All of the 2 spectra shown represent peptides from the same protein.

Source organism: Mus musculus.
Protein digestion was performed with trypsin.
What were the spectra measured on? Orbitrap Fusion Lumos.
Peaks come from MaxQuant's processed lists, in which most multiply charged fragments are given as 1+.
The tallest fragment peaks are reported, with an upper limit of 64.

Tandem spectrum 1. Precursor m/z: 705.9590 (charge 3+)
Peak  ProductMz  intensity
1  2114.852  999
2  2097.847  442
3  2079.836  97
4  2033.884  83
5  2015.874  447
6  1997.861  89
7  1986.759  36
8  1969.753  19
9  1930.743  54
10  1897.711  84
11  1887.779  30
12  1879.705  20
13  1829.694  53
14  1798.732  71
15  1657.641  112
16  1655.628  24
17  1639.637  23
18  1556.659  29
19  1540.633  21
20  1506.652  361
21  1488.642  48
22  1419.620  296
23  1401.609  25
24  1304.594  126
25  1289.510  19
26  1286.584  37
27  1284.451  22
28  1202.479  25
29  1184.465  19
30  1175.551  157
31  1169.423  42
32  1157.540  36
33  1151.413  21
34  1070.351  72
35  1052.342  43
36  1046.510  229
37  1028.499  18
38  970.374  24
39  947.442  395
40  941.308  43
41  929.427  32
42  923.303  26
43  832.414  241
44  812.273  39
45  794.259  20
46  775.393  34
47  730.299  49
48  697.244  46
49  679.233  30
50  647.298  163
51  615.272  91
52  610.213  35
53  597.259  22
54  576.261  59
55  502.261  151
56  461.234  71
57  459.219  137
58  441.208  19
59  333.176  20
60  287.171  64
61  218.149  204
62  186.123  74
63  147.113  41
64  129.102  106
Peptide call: KGTGDC(triox)SDEEVDGKADGADAK
Confidence: highly likely, 90%
Marked peaks: y1 147.113, y2 218.149, y3 333.176, y5 461.234, y6 576.261, y7 647.298, y8 775.393, y9 832.414, y10 947.442, y11 1046.510, y12 1175.551, y13 1304.594, y14 1419.620, y15 1506.652, y16 1657.641, y18 1829.694, y19 1930.743, b2 186.123, b3 287.171, b5 459.219, b6 610.213, b7 697.244, b8 812.273, b9 941.308, b10 1070.351, b11 1169.423, b12 1284.451, b16 1655.628, b20 1969.753, y1-H2O 129.102, y10-H2O 929.427, y11-H2O 1028.499, y12-H2O 1157.540, y13-H2O 1286.584, y14-H2O 1401.609, y15-H2O 1488.642, y16-H2O 1639.637, b5-H2O 441.208, b7-H2O 679.233, b8-H2O 794.259, b9-H2O 923.303, b10-H2O 1052.342, b11-H2O 1151.413

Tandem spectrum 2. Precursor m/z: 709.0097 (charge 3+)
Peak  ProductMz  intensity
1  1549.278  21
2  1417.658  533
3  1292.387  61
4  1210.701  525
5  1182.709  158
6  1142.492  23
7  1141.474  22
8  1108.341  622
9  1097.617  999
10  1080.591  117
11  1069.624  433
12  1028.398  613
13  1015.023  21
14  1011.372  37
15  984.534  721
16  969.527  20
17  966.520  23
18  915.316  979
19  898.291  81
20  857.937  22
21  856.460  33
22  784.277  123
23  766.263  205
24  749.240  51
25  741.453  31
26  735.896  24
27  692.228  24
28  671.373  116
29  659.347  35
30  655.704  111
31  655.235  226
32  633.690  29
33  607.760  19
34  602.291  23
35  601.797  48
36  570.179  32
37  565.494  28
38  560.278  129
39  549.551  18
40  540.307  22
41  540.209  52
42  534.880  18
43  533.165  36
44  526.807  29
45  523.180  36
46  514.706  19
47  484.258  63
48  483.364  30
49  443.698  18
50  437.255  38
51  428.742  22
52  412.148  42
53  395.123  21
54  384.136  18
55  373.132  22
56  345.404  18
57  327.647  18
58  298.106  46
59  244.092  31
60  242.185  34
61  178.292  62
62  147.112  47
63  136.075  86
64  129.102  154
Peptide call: LKKLEEDQIIMEDQNC(triox)K
Confidence: highly likely, 90%
Marked peaks: y1 147.112, y2 298.106, y3 412.148, y4 540.209, y5 655.235, y6 784.277, y7 915.316, y8 1028.398, y8(2+) 514.706, y9 1141.474, b2 242.185, b4 483.364, b6 741.453, b7(2+) 428.742, b8 984.534, b9 1097.617, b10 1210.701, b11(2+) 671.373, b12(2+) 735.896, y1-H2O 129.102, y3-NH3 395.123, y4-NH3 523.180, y6-H2O 766.263, y7-NH3 898.291, y8-NH3 1011.372, b8-H2O 966.520, b8-NH3(2+) 484.258, b9-NH3 1080.591, b9-H2O(2+) 540.307, a9 1069.624, a10 1182.709, int. DQ 244.092, int. EDQ 373.132

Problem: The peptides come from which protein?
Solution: Myosin-9 (Myh9, Q8VDD5).